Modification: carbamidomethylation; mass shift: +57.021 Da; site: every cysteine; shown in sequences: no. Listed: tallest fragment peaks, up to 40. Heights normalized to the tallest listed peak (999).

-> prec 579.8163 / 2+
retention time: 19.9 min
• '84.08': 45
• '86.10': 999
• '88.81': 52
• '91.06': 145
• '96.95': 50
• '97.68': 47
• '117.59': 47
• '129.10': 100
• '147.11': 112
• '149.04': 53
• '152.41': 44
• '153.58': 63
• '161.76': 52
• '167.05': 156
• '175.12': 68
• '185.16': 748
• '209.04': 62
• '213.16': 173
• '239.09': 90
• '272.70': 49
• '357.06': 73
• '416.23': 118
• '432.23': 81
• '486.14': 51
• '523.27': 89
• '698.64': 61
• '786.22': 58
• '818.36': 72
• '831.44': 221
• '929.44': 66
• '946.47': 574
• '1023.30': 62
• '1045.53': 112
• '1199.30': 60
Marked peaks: 147.11 = y(1) +K | 432.23 = y(4) +PGM | 831.44 = y(8) | 416.23 = y(8)^2+ | 946.47 = y(9) +D | 1045.53 = y(10) +V | 523.27 = y(10)^2+ | 213.16 = b(2) +IV | 129.10 = y(1)-18 | 929.44 = y(9)-17 | 185.16 = a(2) | 84.08 = immonium K-17 | 86.10 = immonium L/I
Best hit: IVDGSVRPGMK - very high
Mods: none | Backbone bonds with an ion: 5 of 10 | Source protein: Elongation factor 4 (lepA, A0A0K2GGF0) | Protein positions: 213-223 | Protein's organism: Nitrospira moscoviensis | Measured neutral mass: 1157.618 Da | Order not fixed by the main ion series: G4-R7, P8-M10

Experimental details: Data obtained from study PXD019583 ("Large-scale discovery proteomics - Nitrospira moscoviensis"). Taxon: Nitrospira moscoviensis. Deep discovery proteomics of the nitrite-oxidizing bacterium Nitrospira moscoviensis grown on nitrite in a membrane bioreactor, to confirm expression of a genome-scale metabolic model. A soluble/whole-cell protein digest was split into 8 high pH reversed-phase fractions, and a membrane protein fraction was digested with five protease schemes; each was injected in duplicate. Sample conditions: run type: fraction series; strain: M-1; genome: NZ_CP011801.1; material: cells; medium: NOB mineral salts medium with nitrite; setting: membrane bioreactor, steady state; extract: soluble protein fraction, high pH reversed-phase fractionated; fraction: high pH fraction 4. Digested with trypsin. Data were collected on Q Exactive.